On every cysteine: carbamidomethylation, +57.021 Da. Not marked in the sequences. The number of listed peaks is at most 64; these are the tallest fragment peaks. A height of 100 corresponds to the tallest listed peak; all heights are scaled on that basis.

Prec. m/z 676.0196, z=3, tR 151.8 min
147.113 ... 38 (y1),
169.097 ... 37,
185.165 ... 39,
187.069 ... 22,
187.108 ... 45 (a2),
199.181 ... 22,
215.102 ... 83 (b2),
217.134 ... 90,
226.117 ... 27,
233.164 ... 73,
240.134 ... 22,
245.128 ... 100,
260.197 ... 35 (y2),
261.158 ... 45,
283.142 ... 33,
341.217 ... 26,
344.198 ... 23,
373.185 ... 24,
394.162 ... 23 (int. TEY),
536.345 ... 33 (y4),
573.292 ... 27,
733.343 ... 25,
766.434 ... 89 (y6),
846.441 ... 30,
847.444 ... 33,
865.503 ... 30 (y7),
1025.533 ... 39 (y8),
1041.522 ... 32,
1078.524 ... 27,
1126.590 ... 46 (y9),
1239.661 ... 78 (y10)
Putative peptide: VDSDEKLITCVTEYIIK
Certainty: 0.99
Theoretical neutral mass: 2025.0340 Da; Explained intensity: 42%; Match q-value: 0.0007; Source protein: von Willebrand factor A domain-related protein (PBANKA_1228900, A0A509AUQ1); Observed mass: 2025.037 Da; Residues whose order the peaks leave open: V1-D2, S3-L7, T12-E13, Y14-I15

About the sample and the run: The enzyme used for digestion was trypsin. Run on Q Exactive Plus.